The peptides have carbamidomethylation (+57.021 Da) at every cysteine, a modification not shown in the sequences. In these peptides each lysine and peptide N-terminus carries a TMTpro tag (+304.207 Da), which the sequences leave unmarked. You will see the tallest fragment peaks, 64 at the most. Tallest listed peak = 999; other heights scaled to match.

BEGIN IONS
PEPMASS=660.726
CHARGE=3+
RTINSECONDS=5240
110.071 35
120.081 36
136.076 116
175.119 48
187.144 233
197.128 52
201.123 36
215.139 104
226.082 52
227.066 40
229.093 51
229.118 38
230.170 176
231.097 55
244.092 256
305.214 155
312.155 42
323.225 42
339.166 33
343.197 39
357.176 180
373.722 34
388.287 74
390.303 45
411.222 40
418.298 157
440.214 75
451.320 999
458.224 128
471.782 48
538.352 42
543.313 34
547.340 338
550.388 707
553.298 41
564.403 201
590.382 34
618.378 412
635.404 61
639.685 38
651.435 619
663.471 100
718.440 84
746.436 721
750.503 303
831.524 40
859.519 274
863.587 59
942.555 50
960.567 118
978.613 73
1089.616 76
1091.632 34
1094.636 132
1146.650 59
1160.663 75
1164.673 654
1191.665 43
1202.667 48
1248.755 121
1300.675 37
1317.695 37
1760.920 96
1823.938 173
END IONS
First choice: LEAQLTENNIVK (very strong, 99%)
Chemical formula: C75[13C]14H152N18[15N]4O27
Calculated mass: 1979.1548 Da
Bonds covered: 10 of 11
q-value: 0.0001
Protein: Prefoldin subunit 6 (Pfdn6, Q03958)
Location: 33-44
Organism: Mus musculus
Neutral mass: 1979.156 Da
Order not fixed by the main ion series: none
Assigned peaks: {"187.144": "internal LT-28", "197.128": "internal LT-18", "215.139": "internal LT", "226.082": "internal EN-18", "229.093": "internal NN", "231.097": "internal TE", "244.092": "internal EN", "305.214": "intact tag", "343.197": "internal QLT", "390.303": "a1", "418.298": "b1", "451.320": "y1", "458.224": "internal LTEN", "547.340": "b2", "550.388": "y2", "590.382": "a3", "618.378": "b3", "663.471": "y3", "718.440": "a4", "746.436": "b4", "831.524": "a5", "859.519": "b5", "942.555": "b6-18", "960.567": "b6", "1089.616": "b7", "1300.675": "b9-17", "1317.695": "b9"}

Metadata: Source organism: Mus musculus. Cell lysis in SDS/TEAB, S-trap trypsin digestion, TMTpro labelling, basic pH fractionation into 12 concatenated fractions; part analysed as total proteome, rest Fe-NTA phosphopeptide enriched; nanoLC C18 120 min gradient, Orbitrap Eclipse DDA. Experimental condition: material: chondrocytes; extract: total protein (unenriched); fraction: 04. The sample was digested using trypsin.